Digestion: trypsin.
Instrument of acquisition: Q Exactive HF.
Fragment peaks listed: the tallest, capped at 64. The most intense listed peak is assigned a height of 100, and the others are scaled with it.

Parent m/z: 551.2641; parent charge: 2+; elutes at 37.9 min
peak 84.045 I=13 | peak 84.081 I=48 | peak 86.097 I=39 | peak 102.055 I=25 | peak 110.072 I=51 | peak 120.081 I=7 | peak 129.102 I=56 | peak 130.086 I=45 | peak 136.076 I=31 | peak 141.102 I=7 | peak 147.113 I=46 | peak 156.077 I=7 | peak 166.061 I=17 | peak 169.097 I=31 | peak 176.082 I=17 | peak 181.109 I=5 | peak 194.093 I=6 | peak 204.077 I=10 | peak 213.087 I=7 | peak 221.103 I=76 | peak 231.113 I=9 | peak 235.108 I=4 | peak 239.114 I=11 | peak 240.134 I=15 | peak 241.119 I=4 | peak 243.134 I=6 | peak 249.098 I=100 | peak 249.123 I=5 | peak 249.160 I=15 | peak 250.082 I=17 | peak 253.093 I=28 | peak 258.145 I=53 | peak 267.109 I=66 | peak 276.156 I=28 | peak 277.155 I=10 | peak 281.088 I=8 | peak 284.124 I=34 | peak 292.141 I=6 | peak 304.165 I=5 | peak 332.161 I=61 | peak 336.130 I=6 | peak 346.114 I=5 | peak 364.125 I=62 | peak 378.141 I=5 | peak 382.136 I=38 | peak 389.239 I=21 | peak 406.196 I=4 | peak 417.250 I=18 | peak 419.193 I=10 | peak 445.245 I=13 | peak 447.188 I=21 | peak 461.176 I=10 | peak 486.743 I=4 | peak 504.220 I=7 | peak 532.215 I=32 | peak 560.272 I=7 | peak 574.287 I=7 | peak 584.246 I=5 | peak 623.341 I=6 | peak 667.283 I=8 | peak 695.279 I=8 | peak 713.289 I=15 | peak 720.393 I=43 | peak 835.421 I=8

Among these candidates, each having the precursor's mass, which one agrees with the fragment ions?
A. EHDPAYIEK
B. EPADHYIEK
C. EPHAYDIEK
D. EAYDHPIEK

A: EHDPAYIEK. Matched b and y ions per candidate: 10 for A, 5 for B, 5 for C and 6 for D.

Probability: 99%
Ion assignments: {"84.045": "Imm-E-H2O", "84.081": "Imm-K-NH3", "86.097": "Imm-L/I", "102.055": "a1", "110.072": "Imm-H", "129.102": "y1-H2O", "130.086": "y1-NH3", "136.076": "Imm-Y", "141.102": "internal-PA-CO", "147.113": "y1", "169.097": "internal-PA", "213.087": "internal-DP", "235.108": "internal-AY", "239.114": "a2", "243.134": "internal-IE", "249.098": "b2-H2O", "249.160": "internal-YI-CO", "253.093": "internal-HD", "258.145": "y2-H2O", "267.109": "b2", "276.156": "y2", "277.155": "internal-YI", "284.124": "internal-DPA", "332.161": "internal-PAY", "364.125": "b3-H2O", "382.136": "b3", "389.239": "y3", "406.196": "internal-YIE", "445.245": "internal-PAYI", "447.188": "internal-DPAY", "461.176": "b4-H2O", "486.743": "y8++", "532.215": "b5-H2O", "574.287": "internal-PAYIE", "623.341": "y5", "695.279": "b6-H2O", "713.289": "b6", "720.393": "y6", "835.421": "y7"}